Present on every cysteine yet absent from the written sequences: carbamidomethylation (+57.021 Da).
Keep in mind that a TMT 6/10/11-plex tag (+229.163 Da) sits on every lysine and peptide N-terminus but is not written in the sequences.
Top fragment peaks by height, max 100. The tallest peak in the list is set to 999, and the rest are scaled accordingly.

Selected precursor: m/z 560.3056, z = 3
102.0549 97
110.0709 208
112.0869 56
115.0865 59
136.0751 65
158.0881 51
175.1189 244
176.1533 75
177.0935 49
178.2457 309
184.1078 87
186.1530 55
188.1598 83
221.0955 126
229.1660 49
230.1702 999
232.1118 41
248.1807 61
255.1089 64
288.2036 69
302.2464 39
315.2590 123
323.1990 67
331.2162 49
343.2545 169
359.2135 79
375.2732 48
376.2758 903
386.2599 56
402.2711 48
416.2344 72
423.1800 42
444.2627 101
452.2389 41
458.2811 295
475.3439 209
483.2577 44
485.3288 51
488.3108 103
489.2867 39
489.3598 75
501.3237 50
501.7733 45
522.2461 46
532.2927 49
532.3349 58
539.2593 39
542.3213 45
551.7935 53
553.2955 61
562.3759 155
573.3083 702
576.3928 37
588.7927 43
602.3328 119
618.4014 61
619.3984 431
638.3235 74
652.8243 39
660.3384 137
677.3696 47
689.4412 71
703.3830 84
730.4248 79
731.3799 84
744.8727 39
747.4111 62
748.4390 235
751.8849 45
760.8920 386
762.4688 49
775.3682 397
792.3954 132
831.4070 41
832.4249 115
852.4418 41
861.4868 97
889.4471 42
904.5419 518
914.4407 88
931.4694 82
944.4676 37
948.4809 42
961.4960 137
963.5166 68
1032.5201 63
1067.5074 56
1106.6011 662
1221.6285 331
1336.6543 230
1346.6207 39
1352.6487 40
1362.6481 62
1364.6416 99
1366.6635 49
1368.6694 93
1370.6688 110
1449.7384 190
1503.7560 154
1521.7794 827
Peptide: LDDSDREGSVK
ID confidence: near certain, 99%
Molecular formula: C64[13C]8H121N17[15N]2O26
Calculated monoisotopic mass: 1677.8939 Da
Intensity explained: 51%
Cleavages seen: 10 of 10
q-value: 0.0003
Taxon: Homo sapiens
Stretches of unproven order: none
Assignments:
| m/z | ion |
|---|---|
| 376.2758 | y1 +K |
| 475.3439 | y2 +V |
| 562.3759 | y3 +S |
| 619.3984 | y4 +G |
| 748.4390 | y5 +E |
| 904.5419 | y6 +R |
| 1106.6011 | y8 +SD |
| 1221.6285 | y9 +D |
| 1336.6543 | y10 +D |
| 343.2545 | b1 +L |
| 458.2811 | b2 +D |
| 573.3083 | b3 +D |
| 660.3384 | b4 +S |
| 775.3682 | b5 +D |
| 931.4694 | b6 +R |
| 730.4248 | y5-H2O |
| 444.2627 | y6-NH3^2+ |
| 501.7733 | y7-NH3^2+ |
| 914.4407 | b6-NH3 |
| 522.2461 | b7-NH3^2+ |
| 315.2590 | a1 |
| 102.0549 | immonium E |
| 112.0869 | immonium R-NH3 |
| 230.1702 | cleaved tag |

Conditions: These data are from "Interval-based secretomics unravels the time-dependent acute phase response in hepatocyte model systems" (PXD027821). Derived from Homo sapiens. Recorded for this sample: material: secretome (cell culture supernatant). Digestion of the proteins employed trypsin. The mass spectrometer was Q Exactive.